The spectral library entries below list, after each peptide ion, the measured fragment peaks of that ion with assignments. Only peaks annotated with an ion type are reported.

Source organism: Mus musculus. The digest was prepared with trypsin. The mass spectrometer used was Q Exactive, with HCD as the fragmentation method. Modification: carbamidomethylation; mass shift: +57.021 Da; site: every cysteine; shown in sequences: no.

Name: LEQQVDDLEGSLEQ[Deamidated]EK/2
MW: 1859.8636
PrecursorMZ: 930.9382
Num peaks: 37
129.10 221 y1-H2O
130.09 110 y1-NH3
147.11 247 y1
201.12 88 int SL
215.14 327 a2
225.12 155 b2-H2O
240.10 533 int EQ-H2O
243.13 434 b2
257.12 459 int QQ
258.11 193 int EQ
258.14 141 y2-H2O
276.15 241 y2
330.13 121 int VDD
356.19 89 int QQV
368.16 229 int EQQ-H2O
371.19 411 b3
386.17 114 int EQQ
387.19 238 y3-H2O
405.20 190 y3
499.25 314 b4
516.23 120 y4-H2O
534.24 231 y4
598.32 104 b5
647.32 180 y5
734.35 163 y6
791.38 724 y7
800.87 381 y14-H2O^2
902.41 139 y8-H2O
920.42 465 y8
1033.51 396 y9
1148.53 311 y10
1245.54 129 y11-H2O
1263.56 999 y11
1362.63 613 y12
1473.66 174 y13-NH3
1490.68 157 y13
1601.71 95 y14-NH3
Posterior probability: 99%

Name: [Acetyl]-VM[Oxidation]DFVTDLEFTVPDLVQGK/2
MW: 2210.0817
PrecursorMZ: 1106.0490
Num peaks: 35
201.12 38 int VT
204.13 51 y2
213.09 52 int PD
271.11 223 b2-H2O
289.12 132 b2
314.18 90 y3-H2O
315.17 79 y3-NH3
326.17 132 int PDL
332.19 206 y3
386.14 199 b3-H2O
404.15 358 b3
425.24 92 int VPDL
431.26 92 y4
523.22 206 a4
533.20 111 b4-H2O
544.34 150 y5
551.22 472 b4
553.30 83 int PDLVQ
622.29 41 a5
632.27 61 b5-H2O
650.28 265 b5
687.33 44 b6-CH4SO
733.32 58 b6-H2O
738.41 55 y7-H2O
751.33 50 b6
756.42 999 y7
848.35 86 b7-H2O
855.49 133 y8
866.36 180 b7
956.54 140 y9
979.44 50 b8
1103.61 162 y10
1232.65 113 y11
1460.75 58 y13
1561.80 98 y14
Posterior probability: 90%